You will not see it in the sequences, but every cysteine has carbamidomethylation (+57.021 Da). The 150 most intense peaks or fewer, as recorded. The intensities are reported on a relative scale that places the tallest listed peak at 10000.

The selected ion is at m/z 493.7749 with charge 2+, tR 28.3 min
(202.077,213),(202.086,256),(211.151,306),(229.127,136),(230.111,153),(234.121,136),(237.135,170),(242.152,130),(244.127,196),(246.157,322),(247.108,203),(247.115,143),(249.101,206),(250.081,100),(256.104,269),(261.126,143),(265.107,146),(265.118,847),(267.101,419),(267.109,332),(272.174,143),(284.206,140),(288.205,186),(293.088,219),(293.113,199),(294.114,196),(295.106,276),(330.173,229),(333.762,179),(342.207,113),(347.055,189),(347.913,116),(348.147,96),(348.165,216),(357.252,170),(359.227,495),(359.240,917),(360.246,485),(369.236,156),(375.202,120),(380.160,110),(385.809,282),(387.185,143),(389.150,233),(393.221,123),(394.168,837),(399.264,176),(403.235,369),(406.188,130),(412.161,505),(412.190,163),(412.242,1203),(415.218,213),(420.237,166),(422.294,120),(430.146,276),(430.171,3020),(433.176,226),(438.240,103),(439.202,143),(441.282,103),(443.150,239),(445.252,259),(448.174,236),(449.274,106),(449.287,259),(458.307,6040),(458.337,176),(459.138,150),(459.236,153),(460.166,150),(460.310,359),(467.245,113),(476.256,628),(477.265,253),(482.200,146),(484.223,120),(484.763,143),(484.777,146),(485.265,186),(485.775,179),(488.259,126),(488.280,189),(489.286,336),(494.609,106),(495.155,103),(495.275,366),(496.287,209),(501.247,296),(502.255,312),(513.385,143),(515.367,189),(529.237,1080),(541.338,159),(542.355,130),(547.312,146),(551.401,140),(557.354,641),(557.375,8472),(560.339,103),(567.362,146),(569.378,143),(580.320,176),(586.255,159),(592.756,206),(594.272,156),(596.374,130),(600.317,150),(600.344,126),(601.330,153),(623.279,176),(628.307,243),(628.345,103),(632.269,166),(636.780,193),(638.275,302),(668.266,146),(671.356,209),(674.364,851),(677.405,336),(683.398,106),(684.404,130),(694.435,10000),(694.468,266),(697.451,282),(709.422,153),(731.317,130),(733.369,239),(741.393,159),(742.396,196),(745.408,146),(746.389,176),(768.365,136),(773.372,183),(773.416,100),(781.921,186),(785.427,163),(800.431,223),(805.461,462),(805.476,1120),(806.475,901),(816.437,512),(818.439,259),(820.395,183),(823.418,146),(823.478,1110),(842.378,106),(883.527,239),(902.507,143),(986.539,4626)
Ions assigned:
- 246.157: y2
- 359.240: y3
- 458.307: y4
- 557.375: y5
- 694.435: y6
- 823.478: y7
- 412.242: y7^2
- 293.113: b2
- 430.171: b3
- 529.237: b4
- 628.307: b5
- 741.393: b6
- 229.127: y2-NH3
- 441.282: y4-NH3
- 677.405: y6-NH3
- 805.461: y7-H2O
- 403.235: y7-H2O^2
- 412.161: b3-H2O
- 265.118: a2
- 501.247: a4
- 600.317: a5
- 484.763: p-H2O^2
- 485.265: p-NH3^2
- 986.539: p
- 237.135: internal HV
- 267.109: internal EH
- 449.287: internal HVVI
- 360.246: y3 iso1
Putative IDs:
1) YEHVVIAR (confidence 99%)
Mods: none | Molecular formula: C45H71N13O12 | Monoisotopic mass: 985.5345 Da | Precursor mass error: +0.7 ppm | Backbone bonds with an ion: 6 of 7 | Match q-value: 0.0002 | Protein match: Small ribosomal subunit protein bS6 (rpsF, B8GVN6) | Residues: 4-11 | Species: Caulobacter vibrioides | Termini: one end was not made by the enzyme | Stretches of unproven order: A7-R8

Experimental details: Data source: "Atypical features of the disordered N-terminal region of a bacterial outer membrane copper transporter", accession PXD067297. Species sampled: Caulobacter vibrioides NA1000. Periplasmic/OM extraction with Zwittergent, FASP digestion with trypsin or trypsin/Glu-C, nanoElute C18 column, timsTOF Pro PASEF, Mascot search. Sample details: strain: NA1000; medium: PYE. Peptides were produced with trypsin as the protease. The peptides were measured on timsTOF Pro.